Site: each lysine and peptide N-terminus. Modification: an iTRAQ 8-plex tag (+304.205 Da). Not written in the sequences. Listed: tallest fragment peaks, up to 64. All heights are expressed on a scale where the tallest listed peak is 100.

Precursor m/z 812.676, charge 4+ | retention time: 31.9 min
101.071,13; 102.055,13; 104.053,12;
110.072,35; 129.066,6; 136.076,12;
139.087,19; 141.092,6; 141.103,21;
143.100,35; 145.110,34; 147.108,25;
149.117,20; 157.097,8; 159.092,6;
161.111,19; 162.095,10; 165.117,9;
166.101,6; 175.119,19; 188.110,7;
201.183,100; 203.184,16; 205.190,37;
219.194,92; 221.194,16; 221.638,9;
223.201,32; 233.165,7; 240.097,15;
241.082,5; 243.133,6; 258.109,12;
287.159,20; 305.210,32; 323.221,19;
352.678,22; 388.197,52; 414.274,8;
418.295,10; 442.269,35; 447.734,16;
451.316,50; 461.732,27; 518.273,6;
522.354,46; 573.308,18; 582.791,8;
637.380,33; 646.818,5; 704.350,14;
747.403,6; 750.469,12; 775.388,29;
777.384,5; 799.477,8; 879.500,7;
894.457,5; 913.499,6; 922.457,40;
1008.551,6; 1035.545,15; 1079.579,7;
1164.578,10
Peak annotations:
- immonium Q, 101.071
- immonium E, 102.055
- immonium M, 104.053
- immonium H, 110.072
- b1 2+, 221.638
- EQ-H2O internal, 240.097
- IE internal, 243.133
- EQ internal, 258.109
- b2 2+, 287.159
- intact tag, 305.210
- b3 2+, 352.678
- b4 2+, 388.197
- a1, 414.274
- b1, 442.269
- y1, 451.316
- b5 2+, 461.732
- b6 2+, 518.273
- y2, 522.354
- b2, 573.308
- b7 2+, 582.791
- y3, 637.380
- b8 2+, 646.818
- b3, 704.350
- y4, 750.469
- b4, 775.388
- y5, 879.500
- a5, 894.457
- y11 2+, 913.499
- b5, 922.457
- y6, 1008.551
- b6, 1035.545
- y7, 1079.579
- b7, 1164.578
What it could be:
1. HMMAFIEQEANEKAEEIDAK isolated at M+1, highly likely, 90%
Mods: only the fixed ones; Calculated mass: 3245.6829 Da; Share of listed intensity explained: 50%; Precursor neutral mass: 3246.675 Da (M+1 peak); Order taken from the database: A10-K13

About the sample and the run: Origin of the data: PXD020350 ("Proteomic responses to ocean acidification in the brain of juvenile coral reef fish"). Sample organism: Acanthochromis polyacanthus. Sample details: material: whole brain; time: juvenile, 5 weeks old; extract: protein, tryptic peptides, SCX fractionated; mixed channels: control and elevated CO2 (short-term, long-term, inter-generational) for sensitive and tolerant parental phenotypes. Peptides were generated by digestion with trypsin. Recorded on Q Exactive HF.